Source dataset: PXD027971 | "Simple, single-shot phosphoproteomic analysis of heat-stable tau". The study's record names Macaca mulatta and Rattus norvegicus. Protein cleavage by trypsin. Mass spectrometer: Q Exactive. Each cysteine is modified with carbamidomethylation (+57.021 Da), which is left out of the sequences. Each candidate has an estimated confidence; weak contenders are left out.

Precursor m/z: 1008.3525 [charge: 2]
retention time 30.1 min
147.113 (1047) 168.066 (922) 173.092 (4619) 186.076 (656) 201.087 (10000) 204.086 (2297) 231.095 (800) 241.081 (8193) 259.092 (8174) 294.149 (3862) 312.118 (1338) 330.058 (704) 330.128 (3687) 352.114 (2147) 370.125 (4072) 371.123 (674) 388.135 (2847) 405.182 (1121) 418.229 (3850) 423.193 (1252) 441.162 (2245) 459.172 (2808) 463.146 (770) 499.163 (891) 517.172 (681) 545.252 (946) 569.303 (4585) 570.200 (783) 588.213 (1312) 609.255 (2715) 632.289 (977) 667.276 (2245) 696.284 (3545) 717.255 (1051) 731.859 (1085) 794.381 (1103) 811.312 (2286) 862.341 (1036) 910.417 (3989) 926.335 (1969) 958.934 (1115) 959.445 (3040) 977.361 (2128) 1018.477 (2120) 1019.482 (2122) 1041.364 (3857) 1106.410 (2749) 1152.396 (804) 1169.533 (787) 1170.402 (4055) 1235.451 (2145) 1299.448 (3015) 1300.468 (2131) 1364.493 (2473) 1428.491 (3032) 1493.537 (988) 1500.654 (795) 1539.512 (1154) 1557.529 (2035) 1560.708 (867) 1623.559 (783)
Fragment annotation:
y1 +K 147.113
y2 +M[Oxidation] 294.149
y3 +E 423.193
y5 +GE 609.255
y6 +S 696.284
y7 +D 811.312
y8 +D 926.335
y9 +D 1041.364
y10 +E 1170.402
y11 +E 1299.448
y12 +E 1428.491
y13 +E 1557.529
b2 +AE 201.087
b3 +E 330.128
b4 +E 459.172
b5 +E 588.213
b6 +E 717.255
y3-H2O 405.182
y5-CH4SO 545.252
y6-CH4SO 632.289
y8-CH4SO 862.341
y9-CH4SO 977.361
y10-CH4SO 1106.410
y10-H2O 1152.396
y11-CH4SO 1235.451
y12-CH4SO 1364.493
y13-CH4SO 1493.537
y13-H2O 1539.512
b3-H2O 312.118
b4-H2O 441.162
b5-H2O 570.200
a2 173.092
int EE-CO 231.095
int EE-H2O 241.081
int EE 259.092
int EEE-H2O 370.125
int EEE 388.135
int GEEM[Oxidation] 463.146
int EEEE 517.172
Best hit: AEEEEEEEDDDSGEEM[Oxidation]K (99%)
Mods: oxidation on M16
Theoretical neutral mass: 2014.6957 Da
Precursor error: -2.6 ppm
Explained intensity: 72%
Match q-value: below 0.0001
Observed mass: 2014.690 Da
Stretches of unproven order: A1-E2, G13-E14